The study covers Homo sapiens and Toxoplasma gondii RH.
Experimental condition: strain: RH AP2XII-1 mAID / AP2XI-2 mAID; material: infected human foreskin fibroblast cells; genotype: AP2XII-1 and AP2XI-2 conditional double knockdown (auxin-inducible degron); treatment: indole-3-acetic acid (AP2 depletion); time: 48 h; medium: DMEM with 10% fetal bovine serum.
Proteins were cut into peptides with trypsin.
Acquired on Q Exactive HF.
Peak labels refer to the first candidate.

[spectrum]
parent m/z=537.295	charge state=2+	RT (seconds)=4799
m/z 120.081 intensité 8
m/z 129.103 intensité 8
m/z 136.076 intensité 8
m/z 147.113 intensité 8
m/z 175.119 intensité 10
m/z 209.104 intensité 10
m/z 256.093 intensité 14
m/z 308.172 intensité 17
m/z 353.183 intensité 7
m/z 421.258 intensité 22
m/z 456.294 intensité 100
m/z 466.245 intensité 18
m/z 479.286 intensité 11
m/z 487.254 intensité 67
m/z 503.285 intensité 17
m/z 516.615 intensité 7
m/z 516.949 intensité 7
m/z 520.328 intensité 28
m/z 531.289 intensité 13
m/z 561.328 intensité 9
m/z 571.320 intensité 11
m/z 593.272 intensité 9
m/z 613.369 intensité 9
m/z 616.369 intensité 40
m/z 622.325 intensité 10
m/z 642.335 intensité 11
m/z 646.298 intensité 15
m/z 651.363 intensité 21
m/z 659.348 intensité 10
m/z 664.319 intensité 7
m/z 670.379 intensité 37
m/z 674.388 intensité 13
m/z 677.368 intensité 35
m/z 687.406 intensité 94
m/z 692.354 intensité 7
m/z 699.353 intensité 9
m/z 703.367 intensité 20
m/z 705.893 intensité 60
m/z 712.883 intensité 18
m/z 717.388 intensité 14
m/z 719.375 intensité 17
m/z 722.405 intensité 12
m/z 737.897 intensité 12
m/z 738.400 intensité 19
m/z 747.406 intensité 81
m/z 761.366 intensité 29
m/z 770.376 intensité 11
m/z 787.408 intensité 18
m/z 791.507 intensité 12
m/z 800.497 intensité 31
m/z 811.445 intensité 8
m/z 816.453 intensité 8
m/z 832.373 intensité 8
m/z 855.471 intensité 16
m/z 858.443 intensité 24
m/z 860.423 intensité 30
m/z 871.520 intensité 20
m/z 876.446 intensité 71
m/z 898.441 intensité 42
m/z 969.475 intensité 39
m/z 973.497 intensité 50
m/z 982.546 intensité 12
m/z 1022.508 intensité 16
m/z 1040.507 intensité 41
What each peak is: 147.113 -> y1, 503.285 -> y5, 616.369 -> y6, 687.406 -> y7, 800.497 -> y8, 871.520 -> y9, 129.103 -> y1-H2O, 670.379 -> y7-NH3, 256.093 -> b3-H2O
Putative IDs:
1. DSALALAEGVK - secure, 98%
Formula: C46H80N12O17
Monoisotopic mass: 1072.5764 Da
Bonds covered: 6 of 10
Neutral mass: 1072.575 Da
Apparently also in the isolation window: VPEWVDTVK (2+), giving 561.328 -> y5, 747.406 -> y6, 876.446 -> y7, 973.497 -> y8